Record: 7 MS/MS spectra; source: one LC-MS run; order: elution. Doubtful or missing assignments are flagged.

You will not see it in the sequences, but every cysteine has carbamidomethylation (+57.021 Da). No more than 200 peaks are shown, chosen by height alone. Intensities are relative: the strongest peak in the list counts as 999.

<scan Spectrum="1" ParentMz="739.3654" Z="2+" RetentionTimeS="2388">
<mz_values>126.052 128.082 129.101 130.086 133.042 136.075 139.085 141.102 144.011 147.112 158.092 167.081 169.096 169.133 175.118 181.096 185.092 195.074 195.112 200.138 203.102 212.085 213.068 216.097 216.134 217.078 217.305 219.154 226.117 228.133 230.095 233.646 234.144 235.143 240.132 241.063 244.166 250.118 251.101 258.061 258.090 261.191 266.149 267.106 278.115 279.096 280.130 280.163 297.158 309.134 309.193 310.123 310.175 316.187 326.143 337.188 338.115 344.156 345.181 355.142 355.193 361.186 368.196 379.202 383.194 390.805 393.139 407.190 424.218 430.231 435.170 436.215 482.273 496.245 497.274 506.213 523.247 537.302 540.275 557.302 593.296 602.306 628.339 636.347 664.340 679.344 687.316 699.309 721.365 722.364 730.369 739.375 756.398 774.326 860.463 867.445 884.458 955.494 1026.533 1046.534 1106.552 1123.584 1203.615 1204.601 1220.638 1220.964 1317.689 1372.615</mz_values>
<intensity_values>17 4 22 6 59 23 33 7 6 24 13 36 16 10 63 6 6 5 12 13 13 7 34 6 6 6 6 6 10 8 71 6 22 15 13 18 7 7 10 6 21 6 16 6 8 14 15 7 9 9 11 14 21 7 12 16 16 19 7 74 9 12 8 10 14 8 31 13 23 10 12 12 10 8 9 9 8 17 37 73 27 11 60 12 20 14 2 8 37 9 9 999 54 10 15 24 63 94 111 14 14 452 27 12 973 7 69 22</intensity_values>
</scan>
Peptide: CPPPAAQQAPVGER
Confidence: near certain
Precursor mass error: +1.3 ppm; Bond coverage: 11 of 13; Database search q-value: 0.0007; Observed mass: 1476.716 Da
Peaks accounted for: y1 = 175.118 | y3 = 361.186 | y5 = 557.302 | y6 = 628.339 | y7 = 756.398 | y8 = 884.458 | y9 = 955.494 | y10 = 1026.533 | y11 = 1123.584 | y12 = 1220.638 | y13 = 1317.689 | b2 = 258.090 | b3 = 355.142 | y1-NH3 = 158.092 | y3-NH3 = 344.156 | y5-NH3 = 540.275 | y11-NH3 = 1106.552 | y12-NH3 = 1203.615 | y12-NH3²⁺ = 602.306 | a1 = 133.042 | a2 = 230.095 | int. PA-CO = 141.102 | int. PA = 169.096 | int. PP = 195.112 | int. PAA = 240.132 | int. PPA = 266.149 | int. PPAA = 337.188 | int. PVGE = 383.194

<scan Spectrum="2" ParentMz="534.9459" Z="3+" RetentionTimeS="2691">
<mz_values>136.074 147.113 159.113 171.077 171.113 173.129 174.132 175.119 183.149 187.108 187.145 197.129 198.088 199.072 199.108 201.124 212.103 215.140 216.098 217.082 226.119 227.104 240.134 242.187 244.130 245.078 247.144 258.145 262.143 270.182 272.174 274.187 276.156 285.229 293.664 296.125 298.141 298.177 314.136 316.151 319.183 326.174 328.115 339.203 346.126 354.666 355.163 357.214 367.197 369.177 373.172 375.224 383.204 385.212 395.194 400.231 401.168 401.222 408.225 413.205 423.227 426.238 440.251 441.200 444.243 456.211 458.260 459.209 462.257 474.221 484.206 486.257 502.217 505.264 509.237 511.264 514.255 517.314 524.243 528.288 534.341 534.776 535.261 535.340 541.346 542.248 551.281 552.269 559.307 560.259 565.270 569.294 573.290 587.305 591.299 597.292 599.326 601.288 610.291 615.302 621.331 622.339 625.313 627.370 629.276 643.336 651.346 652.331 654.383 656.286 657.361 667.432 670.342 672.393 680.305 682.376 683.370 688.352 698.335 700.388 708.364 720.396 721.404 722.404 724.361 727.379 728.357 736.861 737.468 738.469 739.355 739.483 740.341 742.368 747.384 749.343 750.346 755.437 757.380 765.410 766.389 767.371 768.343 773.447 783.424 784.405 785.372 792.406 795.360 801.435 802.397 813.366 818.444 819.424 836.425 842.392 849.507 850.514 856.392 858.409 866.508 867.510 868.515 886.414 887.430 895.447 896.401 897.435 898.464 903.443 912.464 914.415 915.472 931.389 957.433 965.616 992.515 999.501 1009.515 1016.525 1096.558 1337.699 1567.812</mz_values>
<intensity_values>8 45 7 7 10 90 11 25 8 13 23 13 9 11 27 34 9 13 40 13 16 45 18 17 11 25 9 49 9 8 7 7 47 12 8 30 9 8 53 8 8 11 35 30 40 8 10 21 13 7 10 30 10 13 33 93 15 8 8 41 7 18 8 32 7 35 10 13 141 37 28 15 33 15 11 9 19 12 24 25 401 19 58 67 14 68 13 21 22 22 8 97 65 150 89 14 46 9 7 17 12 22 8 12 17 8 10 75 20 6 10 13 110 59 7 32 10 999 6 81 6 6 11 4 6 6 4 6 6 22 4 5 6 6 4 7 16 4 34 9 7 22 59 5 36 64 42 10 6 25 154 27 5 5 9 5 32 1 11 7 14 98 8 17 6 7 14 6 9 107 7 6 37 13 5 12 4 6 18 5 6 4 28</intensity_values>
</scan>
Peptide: IKDETITNPESVEK
Confidence: near certain
Precursor mass error: +0.6 ppm; Bond coverage: 12 of 13; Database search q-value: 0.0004; Observed mass: 1601.816 Da
Peaks accounted for: y1 = 147.113 | y2 = 276.156 | y3 = 375.224 | y4 = 462.257 | y5 = 591.299 | y6 = 688.352 | y7 = 802.397 | y8 = 903.443 | y9 = 1016.525 | b2 = 242.187 | b3 = 357.214 | b4 = 486.257 | b5 = 587.305 | b6 = 700.388 | b7 = 801.435 | b7²⁺ = 401.222 | b8 = 915.472 | y2-H2O = 258.145 | y4-H2O = 444.243 | y5-H2O = 573.290 | y6-H2O = 670.342 | y7-NH3 = 785.372 | y8-NH3 = 886.414 | y9-NH3 = 999.501 | y11-NH3²⁺ = 615.302 | y13-NH3²⁺ = 736.861 | b3-H2O = 339.203 | b5-H2O = 569.294 | b6-H2O = 682.376 | b7-H2O = 783.424 | b7-NH3 = 784.405 | a4 = 458.260 | a5 = 559.307 | a6 = 672.393 | a7 = 773.447 | int. SV-CO = 159.113 | int. SV = 187.108 | int. TI-CO = 187.145 | int. TI-H2O = 197.129 | int. TN-H2O = 198.088 | int. ES-H2O = 199.072 | int. PE-CO = 199.108 | int. NP = 212.103 | int. TI = 215.140 | int. TN = 216.098 | int. ES = 217.082 | int. PE = 227.104 | int. KD = 244.130 | int. DE = 245.078 | int. PES-H2O = 296.125 | int. ESV-H2O = 298.141 | int. PES = 314.136 | int. ESV = 316.151 | int. DET-H2O = 328.115 | int. DET = 346.126 | int. KDE-H2O = 355.163 | int. KDE = 373.172 | int. PESV = 413.205 | int. ITNP = 426.238 | int. DETI = 459.209 | int. KDET = 474.221 | int. PESVE = 542.248

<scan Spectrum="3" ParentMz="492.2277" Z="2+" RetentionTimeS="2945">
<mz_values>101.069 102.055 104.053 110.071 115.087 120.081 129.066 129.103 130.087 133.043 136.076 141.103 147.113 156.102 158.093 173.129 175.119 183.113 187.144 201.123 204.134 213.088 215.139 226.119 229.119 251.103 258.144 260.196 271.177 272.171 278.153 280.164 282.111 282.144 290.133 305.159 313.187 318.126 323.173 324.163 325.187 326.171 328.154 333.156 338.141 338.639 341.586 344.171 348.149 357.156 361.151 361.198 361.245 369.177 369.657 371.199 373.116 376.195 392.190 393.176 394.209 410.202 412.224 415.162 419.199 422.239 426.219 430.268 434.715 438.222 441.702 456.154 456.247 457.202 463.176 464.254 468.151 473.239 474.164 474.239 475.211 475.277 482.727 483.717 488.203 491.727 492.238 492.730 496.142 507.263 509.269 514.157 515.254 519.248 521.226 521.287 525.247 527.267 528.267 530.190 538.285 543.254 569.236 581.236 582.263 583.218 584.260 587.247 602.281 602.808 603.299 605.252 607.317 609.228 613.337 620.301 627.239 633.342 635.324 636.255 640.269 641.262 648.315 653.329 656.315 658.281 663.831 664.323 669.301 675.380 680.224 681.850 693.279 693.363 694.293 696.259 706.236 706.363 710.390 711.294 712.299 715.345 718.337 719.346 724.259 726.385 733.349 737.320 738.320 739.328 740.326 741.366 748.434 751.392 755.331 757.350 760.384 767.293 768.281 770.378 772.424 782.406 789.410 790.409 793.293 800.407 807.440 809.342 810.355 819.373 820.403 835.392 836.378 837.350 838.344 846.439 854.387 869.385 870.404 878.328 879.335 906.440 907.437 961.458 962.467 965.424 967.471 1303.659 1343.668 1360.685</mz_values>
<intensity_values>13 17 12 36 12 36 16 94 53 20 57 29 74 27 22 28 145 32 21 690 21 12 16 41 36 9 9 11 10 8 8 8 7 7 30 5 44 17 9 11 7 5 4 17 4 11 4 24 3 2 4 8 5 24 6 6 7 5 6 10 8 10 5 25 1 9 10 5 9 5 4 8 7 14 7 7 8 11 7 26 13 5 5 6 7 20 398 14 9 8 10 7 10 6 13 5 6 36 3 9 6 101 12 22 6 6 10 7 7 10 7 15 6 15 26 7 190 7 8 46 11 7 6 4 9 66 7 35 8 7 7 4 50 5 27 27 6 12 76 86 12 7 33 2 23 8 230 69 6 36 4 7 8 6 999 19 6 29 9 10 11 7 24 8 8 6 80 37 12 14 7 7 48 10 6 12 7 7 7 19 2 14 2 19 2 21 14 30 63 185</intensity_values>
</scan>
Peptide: DIPDCTIK with a sodium ion in place of a proton (+21.982 Da); the site is not settled
Confidence: very likely
Observed mass: 982.441 Da
Peaks accounted for: y1 = 147.113 | y2 = 260.196 | y3 = 361.245 | y5 = 658.281 | y6 = 755.331 | y7²⁺ = 434.715 | b2 = 229.119 | b3 = 326.171 | b4 = 463.176 | b6 = 724.259 | b7 = 837.350 | y1-H2O = 129.103 | y1-NH3 = 130.087 | y5-H2O = 640.269 | y5-NH3 = 641.262 | y6-H2O = 737.320 | y6-NH3²⁺ = 369.657 | b6-H2O = 706.236 | a2 = 201.123 | a6 = 696.259 | a7 = 809.342 | prec-NH3²⁺ = 483.717 | int. TI-CO = 187.144 | int. TI = 215.139 | int. PD[Cation:Na]CTI = 609.228 | immonium C(cam) = 133.043 | y6-H2O iso1 = 738.320

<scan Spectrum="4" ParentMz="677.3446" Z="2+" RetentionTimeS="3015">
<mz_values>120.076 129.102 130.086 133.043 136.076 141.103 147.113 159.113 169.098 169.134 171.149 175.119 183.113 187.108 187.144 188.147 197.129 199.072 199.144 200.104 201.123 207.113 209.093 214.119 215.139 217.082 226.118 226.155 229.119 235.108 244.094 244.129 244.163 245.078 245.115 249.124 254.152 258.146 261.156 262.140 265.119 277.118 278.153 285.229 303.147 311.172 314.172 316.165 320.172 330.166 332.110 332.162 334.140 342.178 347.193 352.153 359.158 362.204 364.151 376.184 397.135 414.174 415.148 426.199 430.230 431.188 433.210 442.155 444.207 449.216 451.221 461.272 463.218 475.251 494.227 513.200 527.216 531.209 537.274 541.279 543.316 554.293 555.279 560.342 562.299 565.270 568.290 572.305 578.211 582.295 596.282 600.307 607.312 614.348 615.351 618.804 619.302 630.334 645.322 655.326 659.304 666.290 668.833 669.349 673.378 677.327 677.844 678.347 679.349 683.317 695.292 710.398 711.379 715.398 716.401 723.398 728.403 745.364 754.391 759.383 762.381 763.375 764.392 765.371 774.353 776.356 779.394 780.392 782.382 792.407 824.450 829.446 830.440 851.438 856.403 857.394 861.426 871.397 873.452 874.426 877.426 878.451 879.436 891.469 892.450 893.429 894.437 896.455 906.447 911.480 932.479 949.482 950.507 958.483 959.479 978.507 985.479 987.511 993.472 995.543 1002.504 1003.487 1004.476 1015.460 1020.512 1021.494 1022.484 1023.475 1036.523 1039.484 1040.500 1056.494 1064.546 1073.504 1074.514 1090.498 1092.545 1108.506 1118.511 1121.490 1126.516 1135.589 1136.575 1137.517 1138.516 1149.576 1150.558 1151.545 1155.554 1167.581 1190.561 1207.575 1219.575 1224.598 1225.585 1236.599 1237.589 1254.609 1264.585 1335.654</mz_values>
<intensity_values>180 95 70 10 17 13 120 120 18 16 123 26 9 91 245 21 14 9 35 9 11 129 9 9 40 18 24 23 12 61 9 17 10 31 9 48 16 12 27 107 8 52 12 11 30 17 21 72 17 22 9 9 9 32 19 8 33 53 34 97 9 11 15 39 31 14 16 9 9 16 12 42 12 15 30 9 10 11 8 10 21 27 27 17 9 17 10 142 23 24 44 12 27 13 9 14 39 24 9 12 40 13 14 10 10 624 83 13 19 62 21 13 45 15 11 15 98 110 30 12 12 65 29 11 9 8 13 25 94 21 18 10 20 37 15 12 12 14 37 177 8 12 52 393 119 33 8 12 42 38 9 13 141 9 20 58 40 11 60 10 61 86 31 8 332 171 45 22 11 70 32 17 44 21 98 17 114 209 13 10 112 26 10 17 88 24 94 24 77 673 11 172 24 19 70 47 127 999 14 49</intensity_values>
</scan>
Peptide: VVDESTYVVTNK
Confidence: likely
Observed mass: 1352.675 Da
Peaks accounted for: y1 = 147.113 | y2 = 261.156 | y3 = 362.204 | y4 = 461.272 | y5 = 560.342 | y6 = 723.398 | y7 = 824.450 | y8 = 911.480 | y10 = 1155.554 | b2 = 199.144 | b3 = 314.172 | b8 = 893.429 | b11 = 1207.575 | y1-H2O = 129.102 | y1-NH3 = 130.086 | y2-NH3 = 244.129 | y5-NH3 = 543.316 | y11-NH3 = 1237.589 | y11-H2O²⁺ = 618.804 | y11-NH3²⁺ = 619.302 | b11-NH3 = 1190.561 | a2 = 171.149 | prec-NH3²⁺ = 668.833 | int. DES = 332.110 | int. STY-H2O = 334.140 | int. STY = 352.153 | int. STYV = 451.221 | immonium Y = 136.076 | b8 iso1 = 894.437

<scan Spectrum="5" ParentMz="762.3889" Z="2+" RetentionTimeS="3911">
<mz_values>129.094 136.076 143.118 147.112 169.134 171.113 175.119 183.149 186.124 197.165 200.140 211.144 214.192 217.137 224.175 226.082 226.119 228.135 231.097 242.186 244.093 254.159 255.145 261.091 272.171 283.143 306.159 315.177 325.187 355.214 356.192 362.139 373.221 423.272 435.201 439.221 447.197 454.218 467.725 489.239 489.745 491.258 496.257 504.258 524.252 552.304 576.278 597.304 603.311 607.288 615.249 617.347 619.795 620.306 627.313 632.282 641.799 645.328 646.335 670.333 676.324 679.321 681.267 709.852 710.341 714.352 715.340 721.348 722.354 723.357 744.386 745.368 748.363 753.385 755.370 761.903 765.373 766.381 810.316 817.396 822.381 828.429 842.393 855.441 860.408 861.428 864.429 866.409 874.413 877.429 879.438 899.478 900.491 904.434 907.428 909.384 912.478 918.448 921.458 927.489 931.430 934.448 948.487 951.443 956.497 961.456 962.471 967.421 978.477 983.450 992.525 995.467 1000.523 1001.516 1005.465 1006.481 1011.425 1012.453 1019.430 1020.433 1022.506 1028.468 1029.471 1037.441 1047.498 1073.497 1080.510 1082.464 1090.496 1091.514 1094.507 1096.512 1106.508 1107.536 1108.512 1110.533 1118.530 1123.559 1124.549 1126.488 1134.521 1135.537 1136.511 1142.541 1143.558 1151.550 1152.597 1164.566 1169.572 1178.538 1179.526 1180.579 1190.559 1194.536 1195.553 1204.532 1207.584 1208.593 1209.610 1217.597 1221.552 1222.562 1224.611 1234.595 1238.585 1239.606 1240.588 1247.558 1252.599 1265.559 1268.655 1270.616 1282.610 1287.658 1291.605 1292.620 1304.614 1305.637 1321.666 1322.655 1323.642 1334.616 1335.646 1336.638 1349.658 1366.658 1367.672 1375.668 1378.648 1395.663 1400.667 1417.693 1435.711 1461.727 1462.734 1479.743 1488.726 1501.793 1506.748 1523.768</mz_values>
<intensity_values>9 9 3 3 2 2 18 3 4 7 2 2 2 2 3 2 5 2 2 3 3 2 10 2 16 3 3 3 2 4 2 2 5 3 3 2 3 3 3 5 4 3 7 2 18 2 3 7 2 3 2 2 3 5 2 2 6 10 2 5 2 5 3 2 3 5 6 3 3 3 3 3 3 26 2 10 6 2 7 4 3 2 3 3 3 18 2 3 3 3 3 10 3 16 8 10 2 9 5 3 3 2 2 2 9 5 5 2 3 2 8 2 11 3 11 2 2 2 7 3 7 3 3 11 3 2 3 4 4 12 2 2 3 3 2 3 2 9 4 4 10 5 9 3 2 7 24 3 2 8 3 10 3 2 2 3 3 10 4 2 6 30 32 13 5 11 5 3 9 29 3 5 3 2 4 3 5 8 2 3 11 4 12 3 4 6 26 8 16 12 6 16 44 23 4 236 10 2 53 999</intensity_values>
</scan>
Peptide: KLMETPANLMTPR with a sodium ion in place of a proton (+21.982 Da) (unlocalised)
Confidence: toss-up
Observed mass: 1522.763 Da
Peaks accounted for: y1 = 175.119 | y2 = 272.171 | y4 = 504.258 | y5 = 617.347 | y8 = 899.478 | y9 = 1000.523 | y11²⁺ = 641.799 | y12 = 1395.663 | b2 = 242.186 | b4 = 524.252 | b6 = 722.354 | b8 = 907.428 | b8²⁺ = 454.218 | b10 = 1151.550 | b10²⁺ = 576.278 | b11 = 1252.599 | b12 = 1349.658 | y2-H2O = 254.159 | y2-NH3 = 255.145 | y3-NH3 = 356.192 | y11-NH3 = 1265.559 | y12-NH3 = 1378.648 | b2-H2O = 224.175 | b3-H2O = 355.214 | b5-H2O = 607.288 | b10-NH3 = 1134.521 | b11-H2O = 1234.595 | a2 = 214.192 | a4 = 496.257 | a8 = 879.438 | a10 = 1123.559 | a11 = 1224.611 | a12 = 1321.666 | prec-H2O²⁺ = 753.385 | prec = 1523.768 | b6 iso1 = 723.357

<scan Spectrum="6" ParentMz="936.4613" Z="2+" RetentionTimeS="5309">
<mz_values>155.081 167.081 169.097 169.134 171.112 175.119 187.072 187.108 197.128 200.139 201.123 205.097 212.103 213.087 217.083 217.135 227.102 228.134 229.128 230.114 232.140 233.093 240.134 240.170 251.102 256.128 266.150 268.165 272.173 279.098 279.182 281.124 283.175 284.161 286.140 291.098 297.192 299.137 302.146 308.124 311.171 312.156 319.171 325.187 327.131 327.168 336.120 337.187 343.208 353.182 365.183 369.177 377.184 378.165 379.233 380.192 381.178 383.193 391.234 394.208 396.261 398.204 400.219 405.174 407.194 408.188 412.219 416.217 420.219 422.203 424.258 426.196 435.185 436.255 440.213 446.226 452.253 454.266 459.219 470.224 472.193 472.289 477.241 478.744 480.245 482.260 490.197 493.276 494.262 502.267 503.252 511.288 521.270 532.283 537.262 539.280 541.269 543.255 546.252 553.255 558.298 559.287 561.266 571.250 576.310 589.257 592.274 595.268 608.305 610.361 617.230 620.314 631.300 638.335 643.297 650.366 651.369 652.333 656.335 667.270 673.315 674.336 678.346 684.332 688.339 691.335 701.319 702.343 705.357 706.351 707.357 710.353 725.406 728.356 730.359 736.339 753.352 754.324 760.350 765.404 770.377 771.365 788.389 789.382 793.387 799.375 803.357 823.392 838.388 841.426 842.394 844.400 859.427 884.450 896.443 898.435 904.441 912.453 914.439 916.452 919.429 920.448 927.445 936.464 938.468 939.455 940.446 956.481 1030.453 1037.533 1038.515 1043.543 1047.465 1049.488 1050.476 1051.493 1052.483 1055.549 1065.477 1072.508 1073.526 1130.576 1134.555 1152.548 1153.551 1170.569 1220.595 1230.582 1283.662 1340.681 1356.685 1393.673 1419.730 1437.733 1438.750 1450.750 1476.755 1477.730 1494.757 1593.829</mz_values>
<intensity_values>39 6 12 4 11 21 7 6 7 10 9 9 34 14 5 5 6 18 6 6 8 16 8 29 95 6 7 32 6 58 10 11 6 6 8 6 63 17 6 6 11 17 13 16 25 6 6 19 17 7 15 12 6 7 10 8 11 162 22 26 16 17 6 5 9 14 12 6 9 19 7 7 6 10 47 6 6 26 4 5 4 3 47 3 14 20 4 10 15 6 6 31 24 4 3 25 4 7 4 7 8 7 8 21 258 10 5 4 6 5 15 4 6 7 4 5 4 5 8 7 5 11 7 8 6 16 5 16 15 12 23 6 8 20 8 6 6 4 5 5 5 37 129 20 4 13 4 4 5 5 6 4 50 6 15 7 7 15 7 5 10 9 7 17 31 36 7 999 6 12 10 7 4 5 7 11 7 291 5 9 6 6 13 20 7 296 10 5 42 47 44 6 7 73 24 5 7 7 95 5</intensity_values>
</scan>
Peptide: N[Deamidated]YVGPGIDVPAPDVGTSGR
Confidence: near certain
Precursor mass error: +1.0 ppm; Bond coverage: 17 of 18; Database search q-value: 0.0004; Observed mass: 1870.908 Da
Peaks accounted for: y1 = 175.119 | y2 = 232.140 | y3 = 319.171 | y4 = 420.219 | y5 = 477.241 | y6 = 576.310 | y7 = 691.335 | y8 = 788.389 | y9 = 859.427 | y10 = 956.481 | y10²⁺ = 478.744 | y11 = 1055.549 | y12 = 1170.569 | y13 = 1283.662 | y14 = 1340.681 | y15 = 1437.733 | y16 = 1494.757 | y17 = 1593.829 | b2 = 279.098 | b3 = 378.165 | b4 = 435.185 | b6 = 589.257 | b7 = 702.343 | y3-NH3 = 302.146 | y6-H2O = 558.298 | y6-NH3 = 559.287 | y8-H2O = 770.377 | y8-NH3 = 771.365 | y9-NH3 = 842.394 | y10-H2O = 938.468 | y10-NH3 = 939.455 | y11-H2O = 1037.533 | y11-NH3 = 1038.515 | y15-H2O = 1419.730 | y16-H2O = 1476.755 | y16-NH3 = 1477.730 | b6-H2O = 571.250 | b7-H2O = 684.332 | b9-H2O = 898.435 | a2 = 251.102 | a4 = 407.194 | a6 = 561.266 | prec²⁺ = 936.464 | int. GP = 155.081 | int. PA = 169.097 | int. VP-CO = 169.134 | int. GI = 171.112 | int. VP = 197.128 | int. GPG = 212.103 | int. PD = 213.087 | int. PAP = 266.150 | int. PGI = 268.165 | int. GID = 286.140 | int. VGPG = 311.171 | int. DVP = 312.156 | int. GPGI = 325.187 | int. PDVG = 369.177 | int. PAPD = 381.178 | int. PGID = 383.193 | int. PDVGT = 470.224 | int. PAPDV = 480.245 | int. PGIDV = 482.260

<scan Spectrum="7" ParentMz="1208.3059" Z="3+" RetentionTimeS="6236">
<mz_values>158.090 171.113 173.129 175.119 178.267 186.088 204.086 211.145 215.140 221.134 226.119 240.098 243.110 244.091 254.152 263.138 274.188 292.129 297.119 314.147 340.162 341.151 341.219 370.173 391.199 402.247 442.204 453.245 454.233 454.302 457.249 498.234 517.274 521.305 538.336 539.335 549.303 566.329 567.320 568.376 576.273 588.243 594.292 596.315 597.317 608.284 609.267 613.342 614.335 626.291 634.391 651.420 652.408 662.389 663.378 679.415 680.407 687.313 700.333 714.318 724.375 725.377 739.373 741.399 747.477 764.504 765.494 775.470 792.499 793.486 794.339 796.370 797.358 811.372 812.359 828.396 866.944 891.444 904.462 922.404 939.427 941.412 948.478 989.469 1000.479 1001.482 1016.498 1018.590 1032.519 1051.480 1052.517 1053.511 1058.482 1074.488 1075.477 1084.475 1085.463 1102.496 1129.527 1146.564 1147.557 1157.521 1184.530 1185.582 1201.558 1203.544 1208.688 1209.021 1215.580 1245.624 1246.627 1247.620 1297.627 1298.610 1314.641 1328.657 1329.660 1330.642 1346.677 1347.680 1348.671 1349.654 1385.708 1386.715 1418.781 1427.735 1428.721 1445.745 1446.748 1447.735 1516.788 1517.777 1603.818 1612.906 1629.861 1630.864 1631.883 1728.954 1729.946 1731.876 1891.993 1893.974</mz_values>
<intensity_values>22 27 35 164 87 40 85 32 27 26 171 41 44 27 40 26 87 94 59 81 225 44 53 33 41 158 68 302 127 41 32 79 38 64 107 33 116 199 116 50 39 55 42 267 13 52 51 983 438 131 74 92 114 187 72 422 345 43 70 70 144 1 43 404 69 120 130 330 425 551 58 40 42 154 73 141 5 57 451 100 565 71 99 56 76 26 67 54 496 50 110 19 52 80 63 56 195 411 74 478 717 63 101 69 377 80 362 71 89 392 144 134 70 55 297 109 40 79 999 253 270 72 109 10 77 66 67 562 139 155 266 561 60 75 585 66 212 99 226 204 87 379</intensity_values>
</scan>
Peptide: LPQNLLLPQ[Deamidated]GSQQGQQYVLAVTVNQYQPNQVR
Confidence: toss-up
Alternative assignments: LPQNLLLPQGSQQ[Deamidated]GQQYVLAVTVNQYQPNQVR, long shot; LPQNLLLPQGSQ[Deamidated]QGQQYVLAVTVNQYQPNQVR, long shot; LPQNLLLPQGSQQGQ[Deamidated]QYVLAVTVNQYQPNQVR, long shot
The site of the modification is ambiguous.
Observed mass: 3621.896 Da
Peaks accounted for (best match): y1 = 175.119 | y2 = 274.188 | y3 = 402.247 | y5 = 613.342 | y6 = 741.399 | y7 = 904.462 | y8 = 1032.519 | y9 = 1146.564 | y10 = 1245.624 | y11 = 1346.677 | y12 = 1445.745 | y13 = 1516.788 | y14 = 1629.861 | y15 = 1728.954 | y16 = 1891.993 | b2 = 211.145 | b4 = 453.245 | b5 = 566.329 | b6 = 679.415 | b7 = 792.499 | b9 = 1018.590 | b13 = 1418.781 | b15 = 1603.818 | b16 = 1731.876 | y1-NH3 = 158.090 | y5-NH3 = 596.315 | y6-NH3 = 724.375 | y9-NH3 = 1129.527 | y11-H2O = 1328.657 | y12-H2O = 1427.735 | y12-NH3 = 1428.721 | b5-NH3 = 549.303 | b6-NH3 = 662.389 | b7-NH3 = 775.470 | a5 = 538.336 | a6 = 651.420 | a7 = 764.504 | int. AV = 171.113 | int. QG = 186.088 | int. PQ = 226.119 | int. QN = 243.110 | int. YV = 263.138 | int. QY = 292.129 | int. QQG = 314.147 | int. PQN = 340.162 | int. NLL = 341.219 | int. QYV = 391.199 | int. QQGQ = 442.204 | int. NLLL = 454.302 | a5 iso1 = 539.335 | y5-NH3 iso1 = 597.317 | y6-NH3 iso1 = 725.377 | y10 iso1 = 1246.627 | y10 iso2 = 1247.620 | y11-H2O iso1 = 1329.660 | y11 iso1 = 1347.680 | y12 iso1 = 1446.748 | y14 iso1 = 1630.864

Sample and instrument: The digesting enzyme was trypsin. Mass spectrometer: Orbitrap Fusion Lumos.